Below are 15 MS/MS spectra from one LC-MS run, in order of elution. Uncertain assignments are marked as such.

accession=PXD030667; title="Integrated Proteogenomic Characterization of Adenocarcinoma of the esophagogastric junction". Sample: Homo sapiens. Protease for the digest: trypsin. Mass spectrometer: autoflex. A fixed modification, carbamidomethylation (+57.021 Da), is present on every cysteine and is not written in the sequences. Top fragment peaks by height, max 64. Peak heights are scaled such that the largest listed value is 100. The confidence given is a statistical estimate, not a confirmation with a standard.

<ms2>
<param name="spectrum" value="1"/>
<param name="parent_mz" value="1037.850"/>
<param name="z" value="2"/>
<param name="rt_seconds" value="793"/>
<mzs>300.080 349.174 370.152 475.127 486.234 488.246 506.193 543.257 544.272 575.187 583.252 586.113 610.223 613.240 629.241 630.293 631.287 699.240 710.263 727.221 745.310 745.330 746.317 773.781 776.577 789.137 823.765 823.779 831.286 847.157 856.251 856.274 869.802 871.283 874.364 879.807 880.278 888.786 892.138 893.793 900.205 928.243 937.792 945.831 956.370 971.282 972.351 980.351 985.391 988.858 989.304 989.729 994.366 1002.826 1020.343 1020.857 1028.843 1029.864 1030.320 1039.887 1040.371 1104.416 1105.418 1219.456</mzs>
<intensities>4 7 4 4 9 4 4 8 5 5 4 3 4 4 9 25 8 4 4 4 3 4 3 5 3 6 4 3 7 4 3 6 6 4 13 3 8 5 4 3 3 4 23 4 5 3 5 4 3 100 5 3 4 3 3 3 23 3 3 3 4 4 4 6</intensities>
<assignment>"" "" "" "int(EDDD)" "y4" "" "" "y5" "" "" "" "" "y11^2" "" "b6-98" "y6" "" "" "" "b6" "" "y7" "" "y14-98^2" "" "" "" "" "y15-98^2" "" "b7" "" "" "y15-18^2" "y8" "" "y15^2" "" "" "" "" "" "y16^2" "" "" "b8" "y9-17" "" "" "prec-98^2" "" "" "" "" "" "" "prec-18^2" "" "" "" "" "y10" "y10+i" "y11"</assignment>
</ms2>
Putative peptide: SLDDS(ph)EEDDDEDSGHSSR
Confidence: high, 99%

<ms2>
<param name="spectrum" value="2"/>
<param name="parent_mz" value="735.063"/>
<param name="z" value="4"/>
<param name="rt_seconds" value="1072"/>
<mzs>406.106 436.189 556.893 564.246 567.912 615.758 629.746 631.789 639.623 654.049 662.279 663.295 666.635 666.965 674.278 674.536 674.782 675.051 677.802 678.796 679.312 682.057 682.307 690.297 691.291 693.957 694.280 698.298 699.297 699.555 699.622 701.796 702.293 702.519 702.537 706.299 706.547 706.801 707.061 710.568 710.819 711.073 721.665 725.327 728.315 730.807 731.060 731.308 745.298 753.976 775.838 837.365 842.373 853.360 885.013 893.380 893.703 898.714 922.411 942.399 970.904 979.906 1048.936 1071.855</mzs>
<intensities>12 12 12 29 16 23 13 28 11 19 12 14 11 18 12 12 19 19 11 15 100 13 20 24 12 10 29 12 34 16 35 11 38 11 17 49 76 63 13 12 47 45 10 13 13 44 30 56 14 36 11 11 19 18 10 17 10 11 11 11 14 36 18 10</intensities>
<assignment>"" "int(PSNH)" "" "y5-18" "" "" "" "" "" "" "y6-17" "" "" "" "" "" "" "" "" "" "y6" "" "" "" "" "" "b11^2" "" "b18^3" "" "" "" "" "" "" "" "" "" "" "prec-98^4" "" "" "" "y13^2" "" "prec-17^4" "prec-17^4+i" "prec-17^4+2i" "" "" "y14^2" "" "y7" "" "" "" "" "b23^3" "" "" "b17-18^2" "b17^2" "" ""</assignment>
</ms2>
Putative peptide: KEEDS(ph)HTTLHETPTTGNHYPSNHQP
Confidence: low, 55%
Competing matches: KEEDSHT(ph)TLHETPTTGNHYPSNHQP, very low, 15%; KEEDSHTT(ph)LHETPTTGNHYPSNHQP, very low, 10%
Localization is not certain.

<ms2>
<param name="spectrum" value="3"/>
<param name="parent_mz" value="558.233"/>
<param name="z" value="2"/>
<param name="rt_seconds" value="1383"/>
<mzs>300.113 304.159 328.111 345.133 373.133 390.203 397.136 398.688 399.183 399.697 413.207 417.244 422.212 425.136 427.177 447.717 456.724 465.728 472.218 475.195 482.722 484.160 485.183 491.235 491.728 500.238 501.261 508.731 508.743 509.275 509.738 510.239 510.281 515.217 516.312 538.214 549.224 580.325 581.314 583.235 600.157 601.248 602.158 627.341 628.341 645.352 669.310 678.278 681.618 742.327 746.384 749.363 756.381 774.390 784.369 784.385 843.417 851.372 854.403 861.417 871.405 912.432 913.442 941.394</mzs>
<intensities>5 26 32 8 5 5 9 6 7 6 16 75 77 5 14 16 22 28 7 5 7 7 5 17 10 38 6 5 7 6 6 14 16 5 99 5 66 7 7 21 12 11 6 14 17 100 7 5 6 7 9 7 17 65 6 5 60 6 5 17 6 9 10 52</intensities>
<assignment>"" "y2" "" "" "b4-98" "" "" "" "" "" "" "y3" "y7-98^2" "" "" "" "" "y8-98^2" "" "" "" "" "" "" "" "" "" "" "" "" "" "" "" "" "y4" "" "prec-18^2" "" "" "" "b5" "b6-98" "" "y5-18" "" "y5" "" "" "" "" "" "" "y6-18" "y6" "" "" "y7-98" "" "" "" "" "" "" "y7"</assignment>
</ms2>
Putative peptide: SSS(ph)EEVLER
Confidence: fairly high, 95%

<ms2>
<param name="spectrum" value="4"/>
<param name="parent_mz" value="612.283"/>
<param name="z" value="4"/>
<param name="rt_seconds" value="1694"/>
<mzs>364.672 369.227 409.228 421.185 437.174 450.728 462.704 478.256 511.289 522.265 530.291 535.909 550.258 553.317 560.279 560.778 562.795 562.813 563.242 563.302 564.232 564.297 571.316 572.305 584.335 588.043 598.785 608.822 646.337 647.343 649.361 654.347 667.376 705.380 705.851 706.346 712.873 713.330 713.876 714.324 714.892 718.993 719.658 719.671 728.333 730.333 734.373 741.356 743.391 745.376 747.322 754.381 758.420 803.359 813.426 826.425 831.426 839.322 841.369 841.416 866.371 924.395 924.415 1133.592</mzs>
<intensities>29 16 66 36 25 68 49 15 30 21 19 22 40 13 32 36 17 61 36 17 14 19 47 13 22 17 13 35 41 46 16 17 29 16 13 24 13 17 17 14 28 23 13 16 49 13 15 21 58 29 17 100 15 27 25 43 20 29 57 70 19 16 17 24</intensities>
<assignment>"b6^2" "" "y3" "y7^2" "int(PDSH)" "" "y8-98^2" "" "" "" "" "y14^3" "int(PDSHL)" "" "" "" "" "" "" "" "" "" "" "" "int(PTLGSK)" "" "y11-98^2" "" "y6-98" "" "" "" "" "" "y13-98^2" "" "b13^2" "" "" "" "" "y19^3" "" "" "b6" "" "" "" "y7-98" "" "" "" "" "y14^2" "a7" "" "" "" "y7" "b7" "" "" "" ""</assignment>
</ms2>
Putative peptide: KYPDSHLPTLGSKT(ph)PPAS(ph)PHR
Confidence: fairly high, 95%

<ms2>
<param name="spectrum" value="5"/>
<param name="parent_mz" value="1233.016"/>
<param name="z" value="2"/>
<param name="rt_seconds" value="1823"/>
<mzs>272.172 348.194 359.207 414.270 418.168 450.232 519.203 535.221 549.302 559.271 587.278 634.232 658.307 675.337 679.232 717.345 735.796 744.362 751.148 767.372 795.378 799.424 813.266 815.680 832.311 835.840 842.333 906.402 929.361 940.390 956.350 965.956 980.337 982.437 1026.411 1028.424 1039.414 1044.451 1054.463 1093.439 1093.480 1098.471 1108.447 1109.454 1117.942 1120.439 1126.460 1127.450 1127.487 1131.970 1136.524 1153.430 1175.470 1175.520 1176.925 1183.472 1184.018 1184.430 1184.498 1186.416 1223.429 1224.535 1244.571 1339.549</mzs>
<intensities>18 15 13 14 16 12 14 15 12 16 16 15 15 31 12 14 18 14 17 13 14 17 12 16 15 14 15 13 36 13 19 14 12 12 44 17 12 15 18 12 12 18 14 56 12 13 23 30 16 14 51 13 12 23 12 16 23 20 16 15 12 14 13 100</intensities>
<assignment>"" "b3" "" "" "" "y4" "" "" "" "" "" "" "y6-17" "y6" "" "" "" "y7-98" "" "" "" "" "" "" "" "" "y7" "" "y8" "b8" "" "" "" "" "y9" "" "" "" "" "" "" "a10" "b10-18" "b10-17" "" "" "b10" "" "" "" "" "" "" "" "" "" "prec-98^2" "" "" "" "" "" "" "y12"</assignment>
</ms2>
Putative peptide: YLAEDSNM(ox)SVPSEPSS(ph)PQSSTR
Confidence: fairly high, 85%

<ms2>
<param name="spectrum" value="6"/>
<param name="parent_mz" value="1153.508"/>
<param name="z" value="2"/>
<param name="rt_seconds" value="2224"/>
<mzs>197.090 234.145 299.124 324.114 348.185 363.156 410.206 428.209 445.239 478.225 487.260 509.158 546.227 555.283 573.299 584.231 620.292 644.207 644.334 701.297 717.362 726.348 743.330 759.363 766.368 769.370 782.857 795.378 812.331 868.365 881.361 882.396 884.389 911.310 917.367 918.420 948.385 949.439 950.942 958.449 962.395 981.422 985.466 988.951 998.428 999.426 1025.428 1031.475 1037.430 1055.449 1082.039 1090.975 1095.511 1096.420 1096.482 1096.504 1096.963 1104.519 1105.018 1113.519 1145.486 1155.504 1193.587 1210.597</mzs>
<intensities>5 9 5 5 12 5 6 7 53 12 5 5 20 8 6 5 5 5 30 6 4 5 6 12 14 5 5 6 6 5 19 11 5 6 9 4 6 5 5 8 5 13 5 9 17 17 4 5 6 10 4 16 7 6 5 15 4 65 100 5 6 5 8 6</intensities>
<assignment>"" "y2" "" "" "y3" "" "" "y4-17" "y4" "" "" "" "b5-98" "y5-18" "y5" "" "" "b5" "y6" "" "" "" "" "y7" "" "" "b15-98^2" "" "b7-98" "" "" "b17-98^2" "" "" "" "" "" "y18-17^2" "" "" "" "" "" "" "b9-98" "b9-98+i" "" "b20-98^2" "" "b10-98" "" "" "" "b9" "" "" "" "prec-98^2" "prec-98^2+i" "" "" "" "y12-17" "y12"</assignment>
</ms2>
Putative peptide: (pyro)-QLS(ph)HDHESVGPPSLDAQPNSK
Confidence: fairly high, 85%
Competing matches: (pyro)-QLSHDHES(ph)VGPPSLDAQPNSK, very low, 5%
Localization is not certain.

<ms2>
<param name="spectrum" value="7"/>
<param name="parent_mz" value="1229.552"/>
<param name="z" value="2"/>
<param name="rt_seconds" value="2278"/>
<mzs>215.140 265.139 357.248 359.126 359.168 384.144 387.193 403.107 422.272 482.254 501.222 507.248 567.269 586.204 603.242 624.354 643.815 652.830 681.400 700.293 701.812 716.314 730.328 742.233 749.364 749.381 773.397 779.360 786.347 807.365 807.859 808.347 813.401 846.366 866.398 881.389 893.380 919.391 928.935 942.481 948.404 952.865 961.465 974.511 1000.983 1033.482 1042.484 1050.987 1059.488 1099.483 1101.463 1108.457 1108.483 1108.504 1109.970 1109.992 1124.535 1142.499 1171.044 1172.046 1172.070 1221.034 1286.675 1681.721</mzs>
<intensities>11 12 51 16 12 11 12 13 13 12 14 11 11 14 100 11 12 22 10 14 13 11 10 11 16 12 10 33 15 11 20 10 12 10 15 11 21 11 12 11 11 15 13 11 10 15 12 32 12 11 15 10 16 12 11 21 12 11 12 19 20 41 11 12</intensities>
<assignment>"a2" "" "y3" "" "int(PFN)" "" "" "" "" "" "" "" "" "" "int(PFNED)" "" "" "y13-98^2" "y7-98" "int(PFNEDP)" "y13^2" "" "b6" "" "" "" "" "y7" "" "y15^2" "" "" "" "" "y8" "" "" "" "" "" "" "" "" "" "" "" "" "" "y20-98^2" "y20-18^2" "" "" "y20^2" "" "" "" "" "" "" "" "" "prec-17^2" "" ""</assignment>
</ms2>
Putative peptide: EIPFNEDPNPNTHSSGPST(ph)PLK
Confidence: medium, 65%
Competing matches: EIPFNEDPNPNTHSSGPS(ph)TPLK, very low, 20%
Localization is not certain.

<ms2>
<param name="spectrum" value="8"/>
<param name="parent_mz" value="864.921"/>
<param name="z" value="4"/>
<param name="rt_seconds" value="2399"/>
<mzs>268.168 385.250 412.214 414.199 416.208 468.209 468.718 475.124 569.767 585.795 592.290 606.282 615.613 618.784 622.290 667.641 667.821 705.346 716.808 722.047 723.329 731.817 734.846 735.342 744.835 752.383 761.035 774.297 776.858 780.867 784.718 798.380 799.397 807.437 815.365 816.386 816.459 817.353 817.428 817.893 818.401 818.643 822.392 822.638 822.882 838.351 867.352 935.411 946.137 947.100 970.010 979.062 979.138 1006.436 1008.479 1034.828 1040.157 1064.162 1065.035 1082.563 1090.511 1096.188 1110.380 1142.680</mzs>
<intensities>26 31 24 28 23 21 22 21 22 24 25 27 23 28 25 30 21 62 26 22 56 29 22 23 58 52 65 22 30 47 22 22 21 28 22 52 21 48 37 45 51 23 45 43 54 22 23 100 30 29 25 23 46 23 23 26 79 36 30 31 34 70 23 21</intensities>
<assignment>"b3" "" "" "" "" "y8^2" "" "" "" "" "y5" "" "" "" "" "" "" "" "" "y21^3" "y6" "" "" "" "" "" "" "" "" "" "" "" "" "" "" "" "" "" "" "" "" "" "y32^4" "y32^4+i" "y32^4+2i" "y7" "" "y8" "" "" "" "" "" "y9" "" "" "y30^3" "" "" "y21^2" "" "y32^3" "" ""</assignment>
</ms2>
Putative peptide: AVPAPS(ph)PGPTHNSPELGRPPAAGVLAPDMSDKDK
Confidence: low, 45%
Competing matches: AVPAPSPGPTHNS(ph)PELGRPPAAGVLAPDMSDKDK, low, 40%
Localization is not certain.

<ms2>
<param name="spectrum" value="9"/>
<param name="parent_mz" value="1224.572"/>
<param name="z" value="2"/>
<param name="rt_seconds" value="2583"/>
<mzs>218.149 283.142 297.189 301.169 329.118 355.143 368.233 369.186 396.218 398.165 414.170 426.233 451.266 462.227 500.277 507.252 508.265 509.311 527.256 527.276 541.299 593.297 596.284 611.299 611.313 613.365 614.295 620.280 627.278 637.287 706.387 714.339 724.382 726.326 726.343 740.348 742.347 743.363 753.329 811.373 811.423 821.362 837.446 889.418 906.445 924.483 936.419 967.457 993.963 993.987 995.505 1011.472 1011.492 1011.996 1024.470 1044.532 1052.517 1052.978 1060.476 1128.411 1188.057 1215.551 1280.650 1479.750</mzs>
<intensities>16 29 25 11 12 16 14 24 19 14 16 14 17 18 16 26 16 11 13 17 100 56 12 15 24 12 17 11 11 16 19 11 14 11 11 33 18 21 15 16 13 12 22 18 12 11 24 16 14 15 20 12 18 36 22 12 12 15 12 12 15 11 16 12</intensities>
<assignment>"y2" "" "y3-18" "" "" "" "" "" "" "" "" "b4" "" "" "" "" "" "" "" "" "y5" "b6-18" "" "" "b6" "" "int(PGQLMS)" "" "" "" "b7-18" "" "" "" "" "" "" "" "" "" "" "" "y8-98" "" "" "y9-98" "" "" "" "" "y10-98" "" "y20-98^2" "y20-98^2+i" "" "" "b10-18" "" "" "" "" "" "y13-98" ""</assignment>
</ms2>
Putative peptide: LSQPGQLMSQPSTASNS(ph)LPEPAK
Confidence: medium, 75%
Competing matches: LSQPGQLMSQPSTAS(ph)NSLPEPAK, very low, 10%
Localization is not certain.

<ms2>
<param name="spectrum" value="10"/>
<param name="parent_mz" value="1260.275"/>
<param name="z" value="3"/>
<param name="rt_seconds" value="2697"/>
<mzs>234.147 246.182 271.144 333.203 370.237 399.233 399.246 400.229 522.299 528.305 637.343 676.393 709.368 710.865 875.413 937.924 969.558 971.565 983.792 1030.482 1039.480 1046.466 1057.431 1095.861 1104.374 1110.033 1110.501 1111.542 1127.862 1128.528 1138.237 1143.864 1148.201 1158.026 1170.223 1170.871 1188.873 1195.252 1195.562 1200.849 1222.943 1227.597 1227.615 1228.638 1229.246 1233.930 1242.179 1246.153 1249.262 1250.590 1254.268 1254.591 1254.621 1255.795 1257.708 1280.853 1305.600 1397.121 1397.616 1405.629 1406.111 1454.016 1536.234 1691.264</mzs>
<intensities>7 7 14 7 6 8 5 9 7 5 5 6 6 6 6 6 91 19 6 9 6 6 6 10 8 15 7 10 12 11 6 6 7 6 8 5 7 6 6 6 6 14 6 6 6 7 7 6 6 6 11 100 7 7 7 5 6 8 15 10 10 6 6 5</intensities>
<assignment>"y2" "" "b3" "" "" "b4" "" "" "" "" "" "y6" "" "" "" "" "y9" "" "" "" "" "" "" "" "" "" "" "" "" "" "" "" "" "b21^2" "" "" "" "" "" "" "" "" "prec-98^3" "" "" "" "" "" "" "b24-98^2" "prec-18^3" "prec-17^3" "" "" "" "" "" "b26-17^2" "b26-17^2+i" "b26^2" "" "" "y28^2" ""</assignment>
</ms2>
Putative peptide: QAAKPPDLNPETEESIPSRSS(ph)PEGPDPPVLTEVSK
Confidence: very low, 30%
Competing matches: QAAKPPDLNPETEES(ph)IPSRSSPEGPDPPVLTEVSK, very low, 10%; QAAKPPDLNPETEESIPS(ph)RSSPEGPDPPVLTEVSK, very low, 10%; QAAKPPDLNPETEESIPSRS(ph)SPEGPDPPVLTEVSK, very low, 5%
Localization is not certain.

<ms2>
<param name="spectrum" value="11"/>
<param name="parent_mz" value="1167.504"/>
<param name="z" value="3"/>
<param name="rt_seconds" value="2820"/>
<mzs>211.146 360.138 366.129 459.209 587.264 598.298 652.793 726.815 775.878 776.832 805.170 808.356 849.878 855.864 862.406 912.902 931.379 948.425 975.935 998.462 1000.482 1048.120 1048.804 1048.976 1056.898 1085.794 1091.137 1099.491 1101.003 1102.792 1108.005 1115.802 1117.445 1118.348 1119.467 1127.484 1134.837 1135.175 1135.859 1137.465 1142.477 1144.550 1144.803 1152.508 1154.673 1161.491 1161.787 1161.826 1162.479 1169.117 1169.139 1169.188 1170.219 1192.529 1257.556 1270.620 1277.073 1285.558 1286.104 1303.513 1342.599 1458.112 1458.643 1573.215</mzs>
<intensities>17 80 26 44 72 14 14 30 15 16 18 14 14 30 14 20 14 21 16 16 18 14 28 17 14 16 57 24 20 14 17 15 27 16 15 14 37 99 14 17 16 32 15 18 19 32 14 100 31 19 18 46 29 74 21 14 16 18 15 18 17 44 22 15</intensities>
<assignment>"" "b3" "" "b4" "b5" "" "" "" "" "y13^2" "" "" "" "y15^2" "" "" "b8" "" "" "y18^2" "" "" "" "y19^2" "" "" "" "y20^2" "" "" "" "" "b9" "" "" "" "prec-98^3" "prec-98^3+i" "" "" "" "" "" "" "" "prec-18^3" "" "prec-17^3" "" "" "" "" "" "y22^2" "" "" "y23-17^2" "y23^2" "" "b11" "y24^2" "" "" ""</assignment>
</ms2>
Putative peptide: TEEVQDDNWGETTTAITGTSEHSIS(ph)QEDIAR
Confidence: very low, 35%
Competing matches: TEEVQDDNWGETTTAITGTSEHS(ph)ISQEDIAR, very low, 35%; TEEVQDDNWGETTTAITGTS(ph)EHSISQEDIAR, very low, 15%
Localization is not certain.

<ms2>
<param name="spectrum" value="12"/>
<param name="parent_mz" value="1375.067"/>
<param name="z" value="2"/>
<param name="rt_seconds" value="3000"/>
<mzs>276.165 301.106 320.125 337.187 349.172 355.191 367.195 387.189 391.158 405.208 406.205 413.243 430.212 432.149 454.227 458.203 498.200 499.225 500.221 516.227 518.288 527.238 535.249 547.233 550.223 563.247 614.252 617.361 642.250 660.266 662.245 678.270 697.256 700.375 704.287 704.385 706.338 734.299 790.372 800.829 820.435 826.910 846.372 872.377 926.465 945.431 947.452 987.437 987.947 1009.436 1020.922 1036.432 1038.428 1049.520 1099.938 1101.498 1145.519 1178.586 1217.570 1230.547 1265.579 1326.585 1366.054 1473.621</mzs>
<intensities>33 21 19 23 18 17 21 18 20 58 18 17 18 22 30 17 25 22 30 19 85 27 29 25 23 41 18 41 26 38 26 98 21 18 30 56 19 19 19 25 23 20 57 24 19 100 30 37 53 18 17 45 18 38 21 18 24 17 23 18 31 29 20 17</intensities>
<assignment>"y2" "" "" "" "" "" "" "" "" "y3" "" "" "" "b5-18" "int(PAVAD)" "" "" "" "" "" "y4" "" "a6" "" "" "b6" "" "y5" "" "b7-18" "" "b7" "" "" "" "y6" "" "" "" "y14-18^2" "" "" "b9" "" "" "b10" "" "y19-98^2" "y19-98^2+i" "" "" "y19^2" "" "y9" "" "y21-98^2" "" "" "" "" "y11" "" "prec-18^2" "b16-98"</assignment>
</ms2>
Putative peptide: SGSMSLDPAVADGS(ph)ESETEDSVLETR
Confidence: fairly high, 95%
Competing matches: SGSMSLDPAVADGSES(ph)ETEDSVLETR, very low, 5%
Localization is not certain.

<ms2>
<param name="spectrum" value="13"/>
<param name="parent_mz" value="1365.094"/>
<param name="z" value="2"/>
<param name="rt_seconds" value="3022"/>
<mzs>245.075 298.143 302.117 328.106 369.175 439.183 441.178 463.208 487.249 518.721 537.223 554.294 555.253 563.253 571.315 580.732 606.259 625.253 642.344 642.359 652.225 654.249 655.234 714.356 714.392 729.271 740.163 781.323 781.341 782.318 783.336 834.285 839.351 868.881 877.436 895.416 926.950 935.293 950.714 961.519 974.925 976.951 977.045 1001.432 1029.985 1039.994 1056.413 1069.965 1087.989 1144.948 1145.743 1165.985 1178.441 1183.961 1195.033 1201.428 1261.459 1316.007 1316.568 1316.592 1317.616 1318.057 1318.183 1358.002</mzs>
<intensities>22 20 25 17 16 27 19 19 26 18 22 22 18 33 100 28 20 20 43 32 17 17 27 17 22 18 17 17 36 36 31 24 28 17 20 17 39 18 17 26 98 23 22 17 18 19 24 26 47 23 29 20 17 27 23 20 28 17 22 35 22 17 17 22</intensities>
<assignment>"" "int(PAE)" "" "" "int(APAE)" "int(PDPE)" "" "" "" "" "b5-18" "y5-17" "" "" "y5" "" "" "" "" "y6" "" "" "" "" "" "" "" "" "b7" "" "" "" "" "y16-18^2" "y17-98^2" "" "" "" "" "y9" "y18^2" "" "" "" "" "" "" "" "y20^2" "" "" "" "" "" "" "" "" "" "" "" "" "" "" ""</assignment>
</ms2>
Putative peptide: NLDPDPEPPSPDS(ph)PTETFAAPAEVR
Confidence: low, 60%
Competing matches: NLDPDPEPPSPDSPT(ph)ETFAAPAEVR, very low, 15%; NLDPDPEPPS(ph)PDSPTETFAAPAEVR, very low, 15%
Localization is not certain.

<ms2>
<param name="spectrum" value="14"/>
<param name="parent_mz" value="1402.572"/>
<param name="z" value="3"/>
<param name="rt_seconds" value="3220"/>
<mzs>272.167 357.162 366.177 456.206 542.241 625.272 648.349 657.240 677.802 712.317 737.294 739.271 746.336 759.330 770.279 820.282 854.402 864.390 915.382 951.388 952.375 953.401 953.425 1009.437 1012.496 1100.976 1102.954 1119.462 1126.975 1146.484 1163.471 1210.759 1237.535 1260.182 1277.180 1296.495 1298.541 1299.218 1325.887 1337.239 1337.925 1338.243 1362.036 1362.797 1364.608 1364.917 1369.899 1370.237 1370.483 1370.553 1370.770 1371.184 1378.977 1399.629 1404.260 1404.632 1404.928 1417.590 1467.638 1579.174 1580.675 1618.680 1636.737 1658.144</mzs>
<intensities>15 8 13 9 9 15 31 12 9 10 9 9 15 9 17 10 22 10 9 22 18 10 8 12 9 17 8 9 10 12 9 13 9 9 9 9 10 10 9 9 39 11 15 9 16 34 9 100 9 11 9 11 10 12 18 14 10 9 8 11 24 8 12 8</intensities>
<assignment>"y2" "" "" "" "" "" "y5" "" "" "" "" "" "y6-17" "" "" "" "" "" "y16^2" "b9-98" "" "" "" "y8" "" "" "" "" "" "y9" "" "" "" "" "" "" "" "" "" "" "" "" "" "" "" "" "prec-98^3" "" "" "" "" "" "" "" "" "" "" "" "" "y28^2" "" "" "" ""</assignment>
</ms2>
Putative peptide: S(ph)QSASVES(ph)IPEVLEECTSPADHSDSASVHDMDYVNPR
Confidence: very low, 15%
Competing matches: S(ph)QSAS(ph)VESIPEVLEECTSPADHSDSASVHDMDYVNPR, very low, 15%; S(ph)QS(ph)ASVESIPEVLEECTSPADHSDSASVHDMDYVNPR, very low, 15%
Localization is not certain.

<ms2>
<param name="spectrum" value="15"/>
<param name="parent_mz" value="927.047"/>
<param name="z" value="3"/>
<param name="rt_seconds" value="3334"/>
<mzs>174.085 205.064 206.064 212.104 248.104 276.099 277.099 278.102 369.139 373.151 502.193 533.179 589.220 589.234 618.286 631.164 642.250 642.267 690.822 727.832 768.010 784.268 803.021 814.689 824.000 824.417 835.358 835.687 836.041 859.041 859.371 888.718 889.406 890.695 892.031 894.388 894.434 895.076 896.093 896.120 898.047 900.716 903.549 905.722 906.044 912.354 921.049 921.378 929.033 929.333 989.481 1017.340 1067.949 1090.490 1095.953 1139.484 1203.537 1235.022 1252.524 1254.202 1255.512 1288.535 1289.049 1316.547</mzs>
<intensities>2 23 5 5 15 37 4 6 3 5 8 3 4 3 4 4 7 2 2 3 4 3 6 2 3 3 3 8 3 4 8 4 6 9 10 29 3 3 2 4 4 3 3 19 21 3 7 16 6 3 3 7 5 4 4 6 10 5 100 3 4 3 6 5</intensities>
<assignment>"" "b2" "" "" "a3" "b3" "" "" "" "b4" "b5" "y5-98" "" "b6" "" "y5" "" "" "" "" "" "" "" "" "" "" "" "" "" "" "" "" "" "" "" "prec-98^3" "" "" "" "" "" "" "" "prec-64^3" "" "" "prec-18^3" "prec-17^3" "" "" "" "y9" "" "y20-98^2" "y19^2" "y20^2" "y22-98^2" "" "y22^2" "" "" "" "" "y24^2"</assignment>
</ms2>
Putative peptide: M(ox)GAPESGLAEYLFDKHTLGDS(ph)DNES
Confidence: low, 40%
Competing matches: M(ox)GAPESGLAEYLFDKHTLGDSDNES(ph), low, 40%; M(ox)GAPESGLAEYLFDKHT(ph)LGDSDNES, very low, 10%
Localization is not certain.